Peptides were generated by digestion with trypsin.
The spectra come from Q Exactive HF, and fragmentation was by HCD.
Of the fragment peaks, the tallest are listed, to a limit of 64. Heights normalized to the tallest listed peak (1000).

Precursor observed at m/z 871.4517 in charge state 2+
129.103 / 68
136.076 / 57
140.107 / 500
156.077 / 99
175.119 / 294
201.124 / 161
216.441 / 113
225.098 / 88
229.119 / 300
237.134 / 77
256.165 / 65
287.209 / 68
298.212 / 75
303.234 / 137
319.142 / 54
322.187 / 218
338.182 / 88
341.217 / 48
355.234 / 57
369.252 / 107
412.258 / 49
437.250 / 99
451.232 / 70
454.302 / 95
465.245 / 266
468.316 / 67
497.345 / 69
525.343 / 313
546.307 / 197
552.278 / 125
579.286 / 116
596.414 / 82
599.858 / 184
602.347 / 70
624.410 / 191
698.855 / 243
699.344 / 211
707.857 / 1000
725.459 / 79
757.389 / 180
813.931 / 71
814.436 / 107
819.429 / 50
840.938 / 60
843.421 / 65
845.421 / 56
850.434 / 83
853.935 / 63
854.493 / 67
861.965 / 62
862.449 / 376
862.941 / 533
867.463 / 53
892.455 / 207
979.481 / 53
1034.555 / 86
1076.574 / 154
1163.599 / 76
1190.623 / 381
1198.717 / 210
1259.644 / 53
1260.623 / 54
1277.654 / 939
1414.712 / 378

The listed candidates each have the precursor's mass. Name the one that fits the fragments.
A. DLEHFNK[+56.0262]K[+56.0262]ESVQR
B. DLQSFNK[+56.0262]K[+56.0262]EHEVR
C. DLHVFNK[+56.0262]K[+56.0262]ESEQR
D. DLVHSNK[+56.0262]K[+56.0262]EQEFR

Candidate D: DLVHSNK[+56.0262]K[+56.0262]EQEFR.

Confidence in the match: 90%
Ion assignments: 175.119 is y1 | 201.124 is a2 | 225.098 is int HS | 229.119 is b2 | 237.134 is int VH | 322.187 is y2 | 369.252 is int K[+56.0262]K[+56.0262] | 437.250 is a4 | 451.232 is y3 | 465.245 is b4 | 552.278 is b5 | 579.286 is y4 | 698.855 is y10-H2O 2+ | 699.344 is y10-NH3 2+ | 707.857 is y10 2+ | 757.389 is y11 2+ | 813.931 is y12 2+ | 814.436 is y12 2+ 13C | 850.434 is b7 | 862.449 is prec-H2O 2+ | 862.941 is prec-NH3 2+ | 892.455 is y6 | 1034.555 is b8 | 1076.574 is y7 | 1163.599 is b9 | 1190.623 is y8 | 1259.644 is y9-H2O | 1260.623 is y9-NH3 | 1277.654 is y9 | 1414.712 is y10